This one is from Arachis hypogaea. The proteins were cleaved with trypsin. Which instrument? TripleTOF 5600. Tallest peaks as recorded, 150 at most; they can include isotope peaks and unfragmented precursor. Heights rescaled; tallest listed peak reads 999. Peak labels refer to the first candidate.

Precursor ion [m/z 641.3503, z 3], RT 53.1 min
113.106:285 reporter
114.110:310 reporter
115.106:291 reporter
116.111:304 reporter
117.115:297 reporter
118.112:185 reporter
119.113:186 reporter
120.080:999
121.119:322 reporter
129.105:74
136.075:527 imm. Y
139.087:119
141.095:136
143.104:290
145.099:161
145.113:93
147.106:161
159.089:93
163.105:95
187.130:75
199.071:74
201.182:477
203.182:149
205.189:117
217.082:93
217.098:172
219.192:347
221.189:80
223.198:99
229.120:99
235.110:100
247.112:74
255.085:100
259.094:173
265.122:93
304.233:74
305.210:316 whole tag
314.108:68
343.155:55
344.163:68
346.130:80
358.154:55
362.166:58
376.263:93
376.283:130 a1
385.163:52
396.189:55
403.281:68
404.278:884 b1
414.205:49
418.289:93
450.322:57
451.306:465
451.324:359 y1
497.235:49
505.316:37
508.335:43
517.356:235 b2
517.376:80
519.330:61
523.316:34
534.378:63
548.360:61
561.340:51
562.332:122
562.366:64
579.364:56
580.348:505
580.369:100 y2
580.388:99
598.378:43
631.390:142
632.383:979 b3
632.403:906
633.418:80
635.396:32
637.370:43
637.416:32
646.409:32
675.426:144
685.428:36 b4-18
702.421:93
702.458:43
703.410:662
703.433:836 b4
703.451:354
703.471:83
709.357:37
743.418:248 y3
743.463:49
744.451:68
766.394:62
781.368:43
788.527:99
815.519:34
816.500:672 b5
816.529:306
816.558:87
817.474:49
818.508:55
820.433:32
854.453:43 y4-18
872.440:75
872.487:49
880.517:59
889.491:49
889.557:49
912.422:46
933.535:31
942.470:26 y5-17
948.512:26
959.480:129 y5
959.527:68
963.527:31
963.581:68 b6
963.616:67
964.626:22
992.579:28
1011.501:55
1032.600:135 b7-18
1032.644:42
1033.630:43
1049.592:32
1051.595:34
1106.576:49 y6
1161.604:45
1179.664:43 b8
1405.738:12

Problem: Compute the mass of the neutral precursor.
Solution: 1921.029 Da, found by subtracting 1.00728 from the m/z and multiplying the difference by 3.

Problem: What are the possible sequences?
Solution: [iTRAQ8plex]-VLDALFSEYEK[iTRAQ8plex], 0.99

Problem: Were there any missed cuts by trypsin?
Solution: Zero.

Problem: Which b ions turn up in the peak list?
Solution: b1, b2, b3, b4, b5, b6 and b8.

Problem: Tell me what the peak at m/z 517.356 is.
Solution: The peak at m/z 517.356 belongs to b2, i.e. the first 2 residues (VL), charge 1+.